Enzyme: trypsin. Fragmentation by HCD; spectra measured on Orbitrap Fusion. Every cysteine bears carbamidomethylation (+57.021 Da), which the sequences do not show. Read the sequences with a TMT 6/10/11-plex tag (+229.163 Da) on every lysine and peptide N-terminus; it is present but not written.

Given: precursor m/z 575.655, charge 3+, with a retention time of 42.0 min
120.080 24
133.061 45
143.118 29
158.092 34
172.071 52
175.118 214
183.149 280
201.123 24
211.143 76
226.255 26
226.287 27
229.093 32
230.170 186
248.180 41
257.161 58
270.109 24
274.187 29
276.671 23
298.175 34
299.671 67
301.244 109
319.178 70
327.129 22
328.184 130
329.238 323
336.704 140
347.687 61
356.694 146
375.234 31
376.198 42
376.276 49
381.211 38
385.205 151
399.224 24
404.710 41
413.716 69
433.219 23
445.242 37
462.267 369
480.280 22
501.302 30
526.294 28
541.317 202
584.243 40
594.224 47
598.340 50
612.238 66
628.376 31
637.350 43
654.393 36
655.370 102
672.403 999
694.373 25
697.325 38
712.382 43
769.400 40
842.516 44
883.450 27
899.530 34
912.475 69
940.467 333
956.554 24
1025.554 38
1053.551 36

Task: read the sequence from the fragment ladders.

With a charge of 3+, the precursor at m/z 575.655 amounts to 1723.943 Da as a neutral molecule.

y series from the C-terminal end, starting value H2O + H+ (19.018):
y1 175.118: +156.100 = R
y2 274.187: +99.069 = V
y3 375.234: +101.047 = T
y4 462.267: +87.033 = S
y6 672.403: +210.136 = perhaps L/I + P (order unknown)
y8 842.516: +170.113 = perhaps A + V, or G + L/I (order unknown)
y9 899.530: +57.014 = G
y10 956.554: +57.024 = G
MH+ minus the last y ion: 768.40 = a stretch of undetermined residues

Reading the b ions from the N-terminus, with a proton (1.007) as the start:
b1 329.238: +328.231 = V with the terminal +229.16
b3 541.317: +212.079 = perhaps D + P (order unknown)
b4 598.340: +57.023 = G
b ion 712.382: +114.042 = tentatively N, or G + G
b ion 769.400: +57.018 = G
b ion 883.450: +114.050 = tentatively N, or G + G
b ion 940.467: +57.017 = G
b ion 1053.551: +113.084 = L/I

Sequence with mass gaps: V[gap 212.079]G[gap 114.042]GGGGL[gap 210.136]STVR. L is written for L/I.

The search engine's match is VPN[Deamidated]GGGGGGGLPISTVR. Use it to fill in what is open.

212.079 Da is PN[Deamidated], whose residues add up to 212.080.
114.042 Da is GG, whose residues add up to 114.043.
210.136 Da is PI, whose residues add up to 210.137.
Whole peptide: calculated 1723.942 Da, measured 1723.943.

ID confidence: firm, 98%
Identified fragments: 158.09 y1-NH3, 172.07 internal GGG, 175.12 y1, 183.15 internal LP-CO, 201.12 internal IS, 211.14 internal LP, 229.09 internal GGGG, 230.17 tag ion, 257.16 y2-NH3, 270.11 internal PN[Deamidated]G, 274.19 y2, 298.18 internal PIS, 301.24 a1, 327.13 internal PN[Deamidated]GG, 329.24 b1, 336.70 y6^2, 375.23 y3, 399.22 internal PIST, 445.24 y4-NH3, 462.27 y4, 541.32 b3, 598.34 b4, 637.35 b5-H2O, 654.39 y6-H2O, 672.40 y6, 694.37 b6-H2O, 712.38 b6, 769.40 b7, 842.52 y8, 883.45 b9, 899.53 y9, 912.48 a10, 940.47 b10, 956.55 y10, 1025.55 a11, 1053.55 b11